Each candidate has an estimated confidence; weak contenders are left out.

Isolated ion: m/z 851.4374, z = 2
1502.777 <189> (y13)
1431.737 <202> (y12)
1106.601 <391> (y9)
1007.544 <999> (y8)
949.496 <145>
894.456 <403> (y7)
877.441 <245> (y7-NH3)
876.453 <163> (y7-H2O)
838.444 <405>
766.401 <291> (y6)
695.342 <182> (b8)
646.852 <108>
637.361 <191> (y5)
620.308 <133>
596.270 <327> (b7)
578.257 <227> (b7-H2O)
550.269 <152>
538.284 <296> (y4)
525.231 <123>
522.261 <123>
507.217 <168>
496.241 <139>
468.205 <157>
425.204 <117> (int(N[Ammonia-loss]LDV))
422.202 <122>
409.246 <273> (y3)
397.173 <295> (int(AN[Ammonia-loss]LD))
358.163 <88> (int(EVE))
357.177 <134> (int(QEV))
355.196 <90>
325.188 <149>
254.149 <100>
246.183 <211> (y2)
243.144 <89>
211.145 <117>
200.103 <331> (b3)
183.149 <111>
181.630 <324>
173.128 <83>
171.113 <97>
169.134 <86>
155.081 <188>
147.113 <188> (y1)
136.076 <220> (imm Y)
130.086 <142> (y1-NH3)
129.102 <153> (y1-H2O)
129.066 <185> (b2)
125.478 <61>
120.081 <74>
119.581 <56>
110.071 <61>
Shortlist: {"AGAAN[Ammonia-loss]LDVIQEVEYVK": "70%"}
Measured neutral mass: 1700.860 Da

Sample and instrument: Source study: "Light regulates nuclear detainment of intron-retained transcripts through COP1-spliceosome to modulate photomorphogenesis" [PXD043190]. Derived from Arabidopsis thaliana. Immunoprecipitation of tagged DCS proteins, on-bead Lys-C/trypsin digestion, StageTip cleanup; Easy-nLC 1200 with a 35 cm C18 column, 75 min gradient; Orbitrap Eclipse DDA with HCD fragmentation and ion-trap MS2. Protein digestion was performed with trypsin. Method used for fragmentation: HCD.